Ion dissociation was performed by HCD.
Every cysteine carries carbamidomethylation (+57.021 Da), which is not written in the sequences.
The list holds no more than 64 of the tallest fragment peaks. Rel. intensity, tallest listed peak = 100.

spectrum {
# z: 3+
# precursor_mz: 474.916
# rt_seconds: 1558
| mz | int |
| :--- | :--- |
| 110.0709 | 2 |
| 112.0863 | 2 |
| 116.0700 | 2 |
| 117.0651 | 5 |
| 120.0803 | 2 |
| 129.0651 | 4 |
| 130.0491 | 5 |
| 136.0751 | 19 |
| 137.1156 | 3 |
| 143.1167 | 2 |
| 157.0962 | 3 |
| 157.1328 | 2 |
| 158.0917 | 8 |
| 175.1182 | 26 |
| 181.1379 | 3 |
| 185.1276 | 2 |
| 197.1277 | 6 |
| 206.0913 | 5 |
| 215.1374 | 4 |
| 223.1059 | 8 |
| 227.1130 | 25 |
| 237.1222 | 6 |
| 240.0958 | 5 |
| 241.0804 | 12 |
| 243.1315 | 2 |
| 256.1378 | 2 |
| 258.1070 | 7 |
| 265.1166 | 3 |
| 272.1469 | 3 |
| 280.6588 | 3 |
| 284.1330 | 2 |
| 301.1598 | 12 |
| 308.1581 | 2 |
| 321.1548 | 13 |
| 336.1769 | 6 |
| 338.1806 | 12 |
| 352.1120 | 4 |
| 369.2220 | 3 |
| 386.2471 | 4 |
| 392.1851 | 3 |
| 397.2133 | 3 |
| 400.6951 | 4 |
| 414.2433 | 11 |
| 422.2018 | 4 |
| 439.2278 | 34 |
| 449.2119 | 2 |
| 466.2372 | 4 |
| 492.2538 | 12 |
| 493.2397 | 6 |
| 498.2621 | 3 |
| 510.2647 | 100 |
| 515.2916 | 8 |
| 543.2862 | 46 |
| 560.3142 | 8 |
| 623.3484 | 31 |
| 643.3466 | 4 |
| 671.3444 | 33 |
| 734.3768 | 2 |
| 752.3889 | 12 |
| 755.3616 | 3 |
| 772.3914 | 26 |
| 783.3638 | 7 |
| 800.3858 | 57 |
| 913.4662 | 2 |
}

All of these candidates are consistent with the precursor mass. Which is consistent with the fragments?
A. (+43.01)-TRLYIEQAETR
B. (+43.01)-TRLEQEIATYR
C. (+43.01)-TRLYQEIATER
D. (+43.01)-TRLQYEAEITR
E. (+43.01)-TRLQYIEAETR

The answer is (+43.01)-TRLEQEIATYR, option B. Series b and y, matched ions: 3 for A, 15 for B, 3 for C, 3 for D and 3 for E.

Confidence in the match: 99%
Fragment annotation: y4 at 510.2647 | b6 at 800.3858 | b4 at 543.2862 | y3 at 439.2278 | b5 at 671.3444 | y5 at 623.3484 | a6 at 772.3914 | y1 at 175.1182 | imm Y at 136.0751 | y2-NH3 at 321.1548 | b2 at 301.1598 | y6 at 752.3889 | y4-H2O at 492.2538 | y2 at 338.1806 | b3 at 414.2433 | a4 at 515.2916 | y1-NH3 at 158.0917 | b6-NH3 at 783.3638 | int. EQ at 258.1070 | y4-NH3 at 493.2397 | int. TY-CO at 237.1222 | b5^2+ at 336.1769 | a1 at 117.0651 | int. EQ-H2O at 240.0958 | a5 at 643.3466 | y3-NH3 at 422.2018 | a3 at 386.2471 | b6^2+ at 400.6951 | int. LE-CO at 215.1374 | b4^2+ at 272.1469 | b3-NH3 at 397.2133 | b6-NH3^2+ at 392.1851 | int. TY at 265.1166 | int. LE at 243.1315 | int. IA-CO at 157.1328 | y6-H2O at 734.3768 | b7 at 913.4662 | b2-NH3 at 284.1330 | int. IA at 185.1276 | imm R-NH3 at 112.0863